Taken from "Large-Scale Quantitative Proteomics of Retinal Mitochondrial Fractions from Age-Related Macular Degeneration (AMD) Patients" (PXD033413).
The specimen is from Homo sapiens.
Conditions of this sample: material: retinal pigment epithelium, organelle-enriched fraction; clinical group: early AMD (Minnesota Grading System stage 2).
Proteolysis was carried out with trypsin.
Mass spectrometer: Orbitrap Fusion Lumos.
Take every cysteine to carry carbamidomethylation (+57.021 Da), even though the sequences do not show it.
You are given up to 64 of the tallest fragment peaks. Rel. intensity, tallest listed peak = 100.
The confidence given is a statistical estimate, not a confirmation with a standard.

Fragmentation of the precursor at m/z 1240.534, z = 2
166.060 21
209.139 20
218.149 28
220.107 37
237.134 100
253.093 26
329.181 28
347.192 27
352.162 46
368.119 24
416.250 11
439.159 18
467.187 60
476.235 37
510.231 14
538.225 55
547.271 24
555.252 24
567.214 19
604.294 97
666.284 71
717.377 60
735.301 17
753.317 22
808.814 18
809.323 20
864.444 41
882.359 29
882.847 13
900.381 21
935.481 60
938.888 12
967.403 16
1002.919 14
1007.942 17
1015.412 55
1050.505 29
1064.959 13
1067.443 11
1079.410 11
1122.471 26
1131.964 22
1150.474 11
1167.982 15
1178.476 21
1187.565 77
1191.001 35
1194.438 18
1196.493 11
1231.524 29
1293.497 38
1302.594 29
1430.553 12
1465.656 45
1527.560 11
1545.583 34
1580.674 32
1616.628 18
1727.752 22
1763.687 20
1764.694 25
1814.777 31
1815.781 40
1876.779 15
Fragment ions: 218.149 = y2, 347.192 = y3, 476.235 = y4, 547.271 = y5, 604.294 = y6, 717.377 = y7, 864.444 = y8, 935.481 = y9, 1050.505 = y10, 1187.565 = y11, 1302.594 = y12, 1465.656 = y13, 1580.674 = y14, 1727.752 = y15, 1814.777 = y16, 1064.959 = y19++, 1122.471 = y20++, 1191.001 = y21++, 237.134 = b2, 352.162 = b3, 467.187 = b4, 538.225 = b5, 666.284 = b6, 753.317 = b7, 900.381 = b8, 1015.412 = b9, 1178.476 = b10, 1293.497 = b11, 1430.553 = b12, 1545.583 = b13, 1616.628 = b14, 808.814 = b14++, 1763.687 = b15, 1876.779 = b16, 938.888 = b16++, 967.403 = b17++, 1002.919 = b18++, 1067.443 = b19++, 1131.964 = b20++, 329.181 = y3-H2O, 735.301 = b7-H2O, 1527.560 = b13-H2O, 209.139 = a2, 510.231 = a5, 1150.474 = a10, 1231.524 = prec-H2O++, 253.093 = HN[+0.9840] internal, 368.119 = HN[+0.9840]D internal, 439.159 = HN[+0.9840]DA internal, 809.323 = b14++ isotope, 1764.694 = b15 isotope, 1815.781 = y16 isotope
Top hit: VHN[+0.9840]DAQSFDYDHDAFLGAEEAK - firm, 99%
Formula: C108H150N28O40
Calculated mass: 2479.0564 Da
Protein match: Calumenin (CALU, O43852)
Organism: Homo sapiens